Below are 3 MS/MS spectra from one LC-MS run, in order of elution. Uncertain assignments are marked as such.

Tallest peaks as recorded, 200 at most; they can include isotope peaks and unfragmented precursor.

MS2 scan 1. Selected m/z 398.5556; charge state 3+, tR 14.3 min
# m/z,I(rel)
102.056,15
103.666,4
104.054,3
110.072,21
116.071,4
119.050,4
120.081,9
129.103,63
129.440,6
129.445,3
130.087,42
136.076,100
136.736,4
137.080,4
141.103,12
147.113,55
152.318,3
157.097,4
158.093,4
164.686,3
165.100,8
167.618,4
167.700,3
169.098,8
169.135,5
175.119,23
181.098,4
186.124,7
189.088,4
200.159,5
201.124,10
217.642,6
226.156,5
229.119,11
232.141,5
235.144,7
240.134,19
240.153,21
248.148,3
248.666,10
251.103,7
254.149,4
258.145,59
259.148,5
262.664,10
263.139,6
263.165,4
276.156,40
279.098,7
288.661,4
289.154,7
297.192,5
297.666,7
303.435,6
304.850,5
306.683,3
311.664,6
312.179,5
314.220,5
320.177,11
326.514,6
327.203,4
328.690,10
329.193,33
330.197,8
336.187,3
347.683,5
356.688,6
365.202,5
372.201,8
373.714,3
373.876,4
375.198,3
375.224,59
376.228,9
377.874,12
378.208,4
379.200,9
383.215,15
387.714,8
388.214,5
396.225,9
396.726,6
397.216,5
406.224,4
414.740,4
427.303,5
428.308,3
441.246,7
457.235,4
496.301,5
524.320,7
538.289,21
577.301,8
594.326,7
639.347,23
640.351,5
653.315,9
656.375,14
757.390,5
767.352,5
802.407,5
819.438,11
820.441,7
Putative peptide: K(+57.02)KINDYVEK [fair]
Peaks accounted for: 102.056 -> immonium E; 129.103 -> y1-H2O; 130.087 -> y1-NH3; 136.076 -> immonium Y; 137.080 -> immonium Y M+1; 147.113 -> y1; 201.124 -> internal-VE-CO; 229.119 -> internal-VE; 235.144 -> internal-YV-CO; 251.103 -> internal-DY-CO; 258.145 -> y2-H2O; 259.148 -> y2-H2O M+1; 262.664 -> b4-NH3 2+; 263.139 -> internal-YV; 263.165 -> b4-NH3 2+ M+1; 276.156 -> y2; 279.098 -> internal-DY; 297.192 -> b2-NH3; 314.220 -> b2; 320.177 -> b5-NH3 2+; 328.690 -> b5 2+; 375.224 -> y3; 376.228 -> y3 M+1; 427.303 -> b3; 524.320 -> b4-NH3; 538.289 -> y4; 639.347 -> b5-NH3; 640.351 -> b5-NH3 M+1; 653.315 -> y5; 656.375 -> b5; 767.352 -> y6; 802.407 -> b6-NH3; 819.438 -> b6; 820.441 -> b6 M+1

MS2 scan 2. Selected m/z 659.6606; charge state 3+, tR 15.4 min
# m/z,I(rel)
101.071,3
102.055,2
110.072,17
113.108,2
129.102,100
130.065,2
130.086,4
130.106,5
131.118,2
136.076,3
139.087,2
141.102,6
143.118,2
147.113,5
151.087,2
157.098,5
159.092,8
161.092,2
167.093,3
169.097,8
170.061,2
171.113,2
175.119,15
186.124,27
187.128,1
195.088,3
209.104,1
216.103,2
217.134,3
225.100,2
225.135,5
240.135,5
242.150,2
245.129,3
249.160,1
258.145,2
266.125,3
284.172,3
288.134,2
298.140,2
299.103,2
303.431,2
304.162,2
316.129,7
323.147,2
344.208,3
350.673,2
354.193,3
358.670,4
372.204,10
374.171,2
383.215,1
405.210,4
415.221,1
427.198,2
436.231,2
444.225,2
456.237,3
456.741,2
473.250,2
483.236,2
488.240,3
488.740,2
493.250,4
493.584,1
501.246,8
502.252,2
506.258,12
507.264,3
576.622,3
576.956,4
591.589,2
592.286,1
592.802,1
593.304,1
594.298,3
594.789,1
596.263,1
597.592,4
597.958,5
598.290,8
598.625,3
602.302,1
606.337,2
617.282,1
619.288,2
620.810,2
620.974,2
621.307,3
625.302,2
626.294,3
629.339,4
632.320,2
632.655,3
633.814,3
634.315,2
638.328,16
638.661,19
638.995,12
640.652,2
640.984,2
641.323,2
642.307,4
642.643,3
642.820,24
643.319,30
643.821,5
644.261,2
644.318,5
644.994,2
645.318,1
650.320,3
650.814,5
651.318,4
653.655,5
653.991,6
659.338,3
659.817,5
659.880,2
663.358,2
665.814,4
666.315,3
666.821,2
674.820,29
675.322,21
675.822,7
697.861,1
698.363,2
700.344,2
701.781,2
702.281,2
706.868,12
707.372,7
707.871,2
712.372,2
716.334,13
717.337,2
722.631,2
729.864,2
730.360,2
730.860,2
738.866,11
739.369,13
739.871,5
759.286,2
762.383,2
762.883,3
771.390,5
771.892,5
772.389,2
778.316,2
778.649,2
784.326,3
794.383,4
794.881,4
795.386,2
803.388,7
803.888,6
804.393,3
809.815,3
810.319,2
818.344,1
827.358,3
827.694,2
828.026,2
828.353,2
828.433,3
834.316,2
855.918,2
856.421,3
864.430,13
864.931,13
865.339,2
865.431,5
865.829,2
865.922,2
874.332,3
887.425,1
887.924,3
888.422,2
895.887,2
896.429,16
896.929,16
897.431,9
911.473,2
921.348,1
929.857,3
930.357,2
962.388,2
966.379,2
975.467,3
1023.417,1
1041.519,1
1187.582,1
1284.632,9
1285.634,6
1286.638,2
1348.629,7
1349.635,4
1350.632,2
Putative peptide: GKWEKPFEM(+15.99)K(+57.02)HTTER [fair]
Peaks accounted for: 102.055 -> immonium E; 110.072 -> immonium H; 159.092 -> immonium W; 169.097 -> b2-NH3; 175.119 -> y1; 186.124 -> b2; 187.128 -> b2 M+1; 304.162 -> y2; 344.208 -> a3; 354.193 -> b3-H2O; 372.204 -> b3; 374.171 -> internal-PFE; 405.210 -> y3; 444.225 -> internal-KWE; 456.237 -> y7-CH4SO 2+; 456.741 -> y7-CH4SO 2+ M+1; 473.250 -> a4; 483.236 -> b4-H2O; 488.240 -> y7 2+; 488.740 -> y7 2+ M+1; 501.246 -> b4; 502.252 -> b4 M+1; 506.258 -> y4; 507.264 -> y4 M+1; 594.298 -> y9-CH4SO 2+; 597.958 -> y13 3+; 598.290 -> y13 3+ M+1; 598.625 -> y13 3+ M+2; 617.282 -> y9-H2O 2+; 625.302 -> y5-H2O; 626.294 -> y9 2+; 629.339 -> b5; 638.328 -> parent-CH4SO 3+; 638.661 -> parent-CH4SO 3+ M+1; 638.995 -> parent-CH4SO 3+ M+2; 640.652 -> y14 3+; 640.984 -> y14 3+ M+1; 641.323 -> y14 3+ M+2; 642.820 -> y10-CH4SO 2+; 643.319 -> y5; 644.318 -> y5 M+1; 645.318 -> y5 M+2; 653.655 -> parent-H2O 3+; 653.991 -> parent-H2O 3+ M+1; 665.814 -> y10-H2O 2+; 666.315 -> y10-H2O 2+ M+1; 666.821 -> y10-H2O 2+ M+2; 674.820 -> y10 2+; 675.322 -> y10 2+ M+1; 675.822 -> y10 2+ M+2; 706.868 -> y11-CH4SO 2+; 707.372 -> y11-CH4SO 2+ M+1; 707.871 -> y11-CH4SO 2+ M+2; 729.864 -> y11-H2O 2+; 730.360 -> y11-H2O 2+ M+1; 730.860 -> y11-H2O 2+ M+2; 738.866 -> y11 2+; 739.369 -> y11 2+ M+1; 739.871 -> y11 2+ M+2; 771.390 -> y12-CH4SO 2+; 771.892 -> y12-CH4SO 2+ M+1; 772.389 -> y12-CH4SO 2+ M+2; 794.383 -> y12-H2O 2+; 794.881 -> y12-H2O 2+ M+1; 795.386 -> y12-H2O 2+ M+2; 803.388 -> y12 2+; 803.888 -> y12 2+ M+1; 804.393 -> y12 2+ M+2; 828.433 -> y6; 864.430 -> y13-CH4SO 2+; 864.931 -> y13-CH4SO 2+ M+1; 865.431 -> y13-CH4SO 2+ M+2; 887.425 -> y13-H2O 2+; 896.429 -> y13 2+; 896.929 -> y13 2+ M+1; 897.431 -> y13 2+ M+2; 911.473 -> y7-CH4SO; 975.467 -> y7; 1187.582 -> y9-CH4SO; 1284.632 -> y10-CH4SO; 1285.634 -> y10-CH4SO M+1; 1286.638 -> y10-CH4SO M+2; 1348.629 -> y10; 1349.635 -> y10 M+1; 1350.632 -> y10 M+2

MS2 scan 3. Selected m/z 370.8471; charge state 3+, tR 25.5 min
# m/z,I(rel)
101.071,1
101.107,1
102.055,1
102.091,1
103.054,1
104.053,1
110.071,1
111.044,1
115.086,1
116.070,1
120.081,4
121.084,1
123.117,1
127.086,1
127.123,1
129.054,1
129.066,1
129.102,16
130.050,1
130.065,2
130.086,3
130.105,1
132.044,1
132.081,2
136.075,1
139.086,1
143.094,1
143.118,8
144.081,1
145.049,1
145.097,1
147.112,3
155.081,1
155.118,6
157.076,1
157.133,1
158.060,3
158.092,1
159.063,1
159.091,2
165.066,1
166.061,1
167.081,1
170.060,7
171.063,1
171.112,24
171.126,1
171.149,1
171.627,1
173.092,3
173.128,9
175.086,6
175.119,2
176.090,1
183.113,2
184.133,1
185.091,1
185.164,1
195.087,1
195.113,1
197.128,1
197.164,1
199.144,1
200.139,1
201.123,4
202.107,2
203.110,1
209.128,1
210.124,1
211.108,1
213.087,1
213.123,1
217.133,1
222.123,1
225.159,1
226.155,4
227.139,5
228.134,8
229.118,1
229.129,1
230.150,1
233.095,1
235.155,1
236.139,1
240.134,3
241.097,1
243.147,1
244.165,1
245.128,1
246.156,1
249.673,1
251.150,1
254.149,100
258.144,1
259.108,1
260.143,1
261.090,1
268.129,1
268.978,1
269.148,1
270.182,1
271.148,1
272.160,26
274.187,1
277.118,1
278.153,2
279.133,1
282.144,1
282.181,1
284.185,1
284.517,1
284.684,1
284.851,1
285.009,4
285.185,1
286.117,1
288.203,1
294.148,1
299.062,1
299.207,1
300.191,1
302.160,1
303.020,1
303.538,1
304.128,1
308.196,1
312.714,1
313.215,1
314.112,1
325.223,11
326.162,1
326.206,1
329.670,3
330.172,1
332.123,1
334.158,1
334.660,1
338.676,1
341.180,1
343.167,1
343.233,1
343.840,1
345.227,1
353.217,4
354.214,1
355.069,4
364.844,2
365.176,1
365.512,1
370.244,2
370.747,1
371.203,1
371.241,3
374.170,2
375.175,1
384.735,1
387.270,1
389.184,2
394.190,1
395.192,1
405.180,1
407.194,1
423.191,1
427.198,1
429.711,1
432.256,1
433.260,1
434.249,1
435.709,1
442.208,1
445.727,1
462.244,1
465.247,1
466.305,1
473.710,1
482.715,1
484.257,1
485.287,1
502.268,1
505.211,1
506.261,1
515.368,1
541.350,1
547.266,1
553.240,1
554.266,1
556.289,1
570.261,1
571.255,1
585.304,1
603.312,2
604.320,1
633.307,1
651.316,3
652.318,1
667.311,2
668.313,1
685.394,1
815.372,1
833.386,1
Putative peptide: WEKP(+15.99)FEMK [speculative]; else W(+15.99)EKPFEMK [speculative]
The peaks do not settle the modification site.
Peaks accounted for for the first candidate: 101.107 -> immonium K; 102.055 -> immonium E; 104.053 -> immonium M; 120.081 -> immonium F; 121.084 -> immonium F M+1; 129.102 -> y1-H2O; 130.086 -> y1-NH3; 147.112 -> y1; 159.091 -> immonium W; 260.143 -> y2-H2O; 278.153 -> y2; 334.158 -> y5 2+; 334.660 -> y5 2+ M+1; 364.844 -> parent-H2O 3+; 365.176 -> parent-H2O 3+ M+1; 365.512 -> parent-H2O 3+ M+2; 389.184 -> y3-H2O; 407.194 -> y3; 427.198 -> b3-NH3; 473.710 -> b7-H2O 2+; 482.715 -> b7 2+; 554.266 -> y4; 667.311 -> y5; 668.313 -> y5 M+1; 815.372 -> b6-H2O; 833.386 -> b6

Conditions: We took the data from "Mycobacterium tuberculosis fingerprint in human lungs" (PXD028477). Organisms in this study: Homo sapiens and Mycobacterium tuberculosis H37Rv. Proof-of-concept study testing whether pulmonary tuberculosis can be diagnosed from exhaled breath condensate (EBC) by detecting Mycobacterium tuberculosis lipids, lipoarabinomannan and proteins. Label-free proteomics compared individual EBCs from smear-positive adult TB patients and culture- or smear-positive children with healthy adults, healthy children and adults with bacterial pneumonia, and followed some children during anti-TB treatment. Experimental condition: material: exhaled breath condensate; extract: total protein, trypsin digest. The digest was prepared with trypsin. Measurements were performed with Q Exactive HF-X as the instrument.